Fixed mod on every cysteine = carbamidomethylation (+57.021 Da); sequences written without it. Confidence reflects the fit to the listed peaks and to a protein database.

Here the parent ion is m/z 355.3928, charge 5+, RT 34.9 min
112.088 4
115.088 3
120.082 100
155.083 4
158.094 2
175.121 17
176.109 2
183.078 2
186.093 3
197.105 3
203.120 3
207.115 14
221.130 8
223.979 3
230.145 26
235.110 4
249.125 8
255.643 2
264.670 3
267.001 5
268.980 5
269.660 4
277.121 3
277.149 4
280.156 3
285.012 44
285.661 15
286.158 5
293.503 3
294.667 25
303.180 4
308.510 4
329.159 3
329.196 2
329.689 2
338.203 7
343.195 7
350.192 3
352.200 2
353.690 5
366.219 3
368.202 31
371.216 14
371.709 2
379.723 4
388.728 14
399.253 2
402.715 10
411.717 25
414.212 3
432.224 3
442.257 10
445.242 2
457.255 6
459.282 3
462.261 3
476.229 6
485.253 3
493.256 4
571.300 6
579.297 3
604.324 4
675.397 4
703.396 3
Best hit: FGRDKVTFSFEAGRR
Assignment confidence: near certain, 99%
Mods: none
Formula: C79H121N25O22
Calculated monoisotopic mass: 1771.9118 Da
Matched intensity: 68%
Cleavages seen: 9 of 14
Neutral mass: 1771.928 Da
Order taken from the database: F1-D4, A12-R14
Peak annotations:
- immonium R-NH3, 112.088
- immonium F, 120.082
- y1-NH3, 158.094
- y1, 175.121
- FS-CO internal, 207.115
- TF-CO internal, 221.130
- y4^2+, 230.145
- FS internal, 235.110
- TF internal, 249.125
- FE internal, 277.121
- y5-H2O^2+, 285.661
- y5^2+, 294.667
- GRD internal, 329.159
- b6-H2O^2+, 343.195
- b6^2+, 352.200
- y6^2+, 368.202
- y3-NH3, 371.216
- y7-H2O^2+, 402.715
- y7^2+, 411.717
- EAGR internal, 414.212
- y4-NH3, 442.257
- GRDK internal, 457.255
- y4, 459.282
- b4, 476.229
- y8^2+, 485.253
- y5-NH3, 571.300
- b5, 604.324
- a6, 675.397
- b6, 703.396

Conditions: The sample derives from Homo sapiens. The peptides result from digestion with trypsin. Tandem mass spectra were obtained by HCD.